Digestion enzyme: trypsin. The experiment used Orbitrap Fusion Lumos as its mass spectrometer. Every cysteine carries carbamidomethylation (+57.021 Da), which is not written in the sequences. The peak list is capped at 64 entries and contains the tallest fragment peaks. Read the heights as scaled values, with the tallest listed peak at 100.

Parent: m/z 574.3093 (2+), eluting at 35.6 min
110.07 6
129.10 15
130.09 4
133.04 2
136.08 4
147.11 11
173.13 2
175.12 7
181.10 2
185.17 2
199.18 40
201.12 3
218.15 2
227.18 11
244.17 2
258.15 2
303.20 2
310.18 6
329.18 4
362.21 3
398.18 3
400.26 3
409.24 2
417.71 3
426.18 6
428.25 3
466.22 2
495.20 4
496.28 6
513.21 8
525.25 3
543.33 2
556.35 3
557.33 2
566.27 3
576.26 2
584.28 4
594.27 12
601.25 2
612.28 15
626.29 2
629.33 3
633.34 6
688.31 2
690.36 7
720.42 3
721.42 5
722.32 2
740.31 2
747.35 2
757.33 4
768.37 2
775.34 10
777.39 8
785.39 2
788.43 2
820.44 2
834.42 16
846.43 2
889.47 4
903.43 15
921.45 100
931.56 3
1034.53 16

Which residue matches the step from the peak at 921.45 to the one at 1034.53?
With a residue mass of 113.08, leucine or isoleucine (L/I) matches the gap of 113.08.

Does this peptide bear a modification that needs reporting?
None to report.

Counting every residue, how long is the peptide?
A total of 11 residues.

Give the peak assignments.
921.45 y9
199.18 a2
1034.53 y10
834.42 y8
129.10 y1-H2O
903.43 y9-H2O
227.18 b2
147.11 y1
777.39 y7
690.36 y6
310.18 y2
496.28 y4
633.34 y5
136.08 imm Y
130.09 y1-NH3
417.71 y8^2
201.12 LS internal
258.15 LSG internal
173.13 LS-CO internal
409.24 y3
820.44 b9-H2O

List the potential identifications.
LLSGSGHSVYK [0.99]

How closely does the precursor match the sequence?
The expected m/z is 574.3089, making the error +0.6 ppm.